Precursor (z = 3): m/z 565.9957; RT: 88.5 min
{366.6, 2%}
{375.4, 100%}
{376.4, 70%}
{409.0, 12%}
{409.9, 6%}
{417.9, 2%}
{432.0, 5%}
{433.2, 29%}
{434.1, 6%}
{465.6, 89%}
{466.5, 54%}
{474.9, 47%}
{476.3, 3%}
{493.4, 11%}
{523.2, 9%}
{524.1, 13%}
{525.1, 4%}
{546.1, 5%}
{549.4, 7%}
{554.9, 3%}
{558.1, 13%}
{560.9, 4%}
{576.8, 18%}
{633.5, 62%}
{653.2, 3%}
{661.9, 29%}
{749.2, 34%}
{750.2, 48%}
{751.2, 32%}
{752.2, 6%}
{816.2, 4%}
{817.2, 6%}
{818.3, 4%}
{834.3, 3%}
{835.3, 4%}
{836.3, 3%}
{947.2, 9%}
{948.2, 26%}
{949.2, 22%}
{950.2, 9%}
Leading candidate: [+229.1629]-AEGFISLPEFK[+229.1629] [good, 85%]
Modifications: a TMT 6/10/11-plex tag on the N-terminus and a TMT 6/10/11-plex tag on K11; Monoisotopic mass: 1694.9649 Da; Error: +0.2 ppm; Matched intensity: 21%; Backbone bonds with an ion: 4 of 10; Protein's organism: Mus musculus
What each peak is: 409.0 -> b6-18^2+ or b6-17^2+, 474.9 -> y6^2+, 633.5 -> y9^2+, 749.2 -> y4, 816.2 -> b6-18, 834.3 -> b6, 947.2 -> b7

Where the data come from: Sample source (organism): Mus musculus. The digest was prepared with trypsin. For these spectra the fragmentation method was CID. Expect fragment mass errors of up to 0.5 m/z.